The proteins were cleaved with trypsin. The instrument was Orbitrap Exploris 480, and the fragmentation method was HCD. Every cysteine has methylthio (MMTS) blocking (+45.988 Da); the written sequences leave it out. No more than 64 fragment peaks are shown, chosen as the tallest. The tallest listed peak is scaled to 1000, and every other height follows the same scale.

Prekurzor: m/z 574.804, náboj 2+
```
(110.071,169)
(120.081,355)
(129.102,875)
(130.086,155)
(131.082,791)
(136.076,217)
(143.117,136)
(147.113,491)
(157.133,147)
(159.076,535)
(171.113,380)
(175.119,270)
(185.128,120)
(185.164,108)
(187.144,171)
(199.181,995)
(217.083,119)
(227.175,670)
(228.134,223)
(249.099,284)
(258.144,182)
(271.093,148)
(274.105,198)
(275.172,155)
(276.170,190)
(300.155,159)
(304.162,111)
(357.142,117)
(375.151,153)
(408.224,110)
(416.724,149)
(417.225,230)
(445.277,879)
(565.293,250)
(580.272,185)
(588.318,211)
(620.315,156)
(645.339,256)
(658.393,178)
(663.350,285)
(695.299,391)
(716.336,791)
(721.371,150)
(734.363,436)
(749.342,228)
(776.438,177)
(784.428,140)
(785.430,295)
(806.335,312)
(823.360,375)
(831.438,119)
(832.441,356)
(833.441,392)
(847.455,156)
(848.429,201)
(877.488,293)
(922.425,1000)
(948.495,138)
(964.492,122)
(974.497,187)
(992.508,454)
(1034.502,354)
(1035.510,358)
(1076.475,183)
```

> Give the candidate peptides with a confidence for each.
- IIVQDGDNFK (0.99)

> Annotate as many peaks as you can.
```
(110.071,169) none
(120.081,355) imm F
(129.102,875) y1-18
(130.086,155) y1-17
(131.082,791) none
(136.076,217) none
(143.117,136) none
(147.113,491) y1
(157.133,147) none
(159.076,535) none
(171.113,380) none
(175.119,270) none
(185.128,120) none
(185.164,108) none
(187.144,171) none
(199.181,995) a2
(217.083,119) none
(227.175,670) b2
(228.134,223) none
(249.099,284) none
(258.144,182) none
(271.093,148) none
(274.105,198) none
(275.172,155) none
(276.170,190) y2-18
(300.155,159) none
(304.162,111) none
(357.142,117) none
(375.151,153) none
(408.224,110) y3
(416.724,149) none
(417.225,230) none
(445.277,879) none
(565.293,250) none
(580.272,185) y5
(588.318,211) none
(620.315,156) none
(645.339,256) none
(658.393,178) none
(663.350,285) none
(695.299,391) y6
(716.336,791) none
(721.371,150) none
(734.363,436) none
(749.342,228) none
(776.438,177) none
(784.428,140) none
(785.430,295) none
(806.335,312) y7-17
(823.360,375) y7
(831.438,119) none
(832.441,356) none
(833.441,392) none
(847.455,156) none
(848.429,201) none
(877.488,293) none
(922.425,1000) y8
(948.495,138) none
(964.492,122) none
(974.497,187) none
(992.508,454) none
(1034.502,354) none
(1035.510,358) y9
(1076.475,183) none
```

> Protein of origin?
Retinol-binding protein 2 (Rbp2, P06768), residues 42 to 51.

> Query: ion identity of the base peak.
m/z 922.425 corresponds to y8, i.e. the last 8 residues (VQDGDNFK), charge 1+.